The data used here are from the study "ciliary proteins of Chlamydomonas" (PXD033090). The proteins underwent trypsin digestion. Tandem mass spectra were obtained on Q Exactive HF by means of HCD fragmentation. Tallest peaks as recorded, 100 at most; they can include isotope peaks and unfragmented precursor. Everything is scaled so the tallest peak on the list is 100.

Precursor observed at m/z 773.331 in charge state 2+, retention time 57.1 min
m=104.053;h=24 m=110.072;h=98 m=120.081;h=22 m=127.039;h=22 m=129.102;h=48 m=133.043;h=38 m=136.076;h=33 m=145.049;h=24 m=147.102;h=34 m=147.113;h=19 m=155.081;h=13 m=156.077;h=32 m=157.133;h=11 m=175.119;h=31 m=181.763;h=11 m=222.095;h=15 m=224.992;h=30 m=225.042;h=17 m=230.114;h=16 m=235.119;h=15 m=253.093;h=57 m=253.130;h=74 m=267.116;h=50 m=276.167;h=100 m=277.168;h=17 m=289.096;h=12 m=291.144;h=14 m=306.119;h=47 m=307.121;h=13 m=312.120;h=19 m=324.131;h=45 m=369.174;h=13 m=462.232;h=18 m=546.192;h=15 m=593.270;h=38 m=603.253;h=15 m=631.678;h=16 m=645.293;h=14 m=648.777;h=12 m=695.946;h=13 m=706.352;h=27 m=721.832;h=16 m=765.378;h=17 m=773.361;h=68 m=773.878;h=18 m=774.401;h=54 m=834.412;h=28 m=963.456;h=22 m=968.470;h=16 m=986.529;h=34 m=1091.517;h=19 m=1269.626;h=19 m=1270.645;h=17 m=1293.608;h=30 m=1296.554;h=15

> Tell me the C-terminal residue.
Residue: arginine (R).

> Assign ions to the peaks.
ion	m/z
y1+ +R	175.119
y2+ +T	276.167
y4+ +AD	462.232
y5+ +M	593.270
y6+ +L	706.352
y7+ +Q	834.412
y8+ +E	963.456
y9+ +Q	1091.517
a2+	267.116
imm M	104.053
imm C(cam)	133.043
imm Y	136.076
y2+ M+1	277.168

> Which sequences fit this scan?
MYC(cam)QEQLMADTR (confidence 99%)

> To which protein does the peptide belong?
Uncharacterized protein (CHLRE_01g046324v5, A0A2K3E7R8), residues 297 to 308.

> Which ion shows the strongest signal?
The identity of the m/z 276.167 peak is y2+: the last 2 residues (TR), charge 1+.

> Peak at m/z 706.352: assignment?
The annotation at m/z 706.352 is y6+, which stands for the last 6 residues (LMADTR), charge 1+.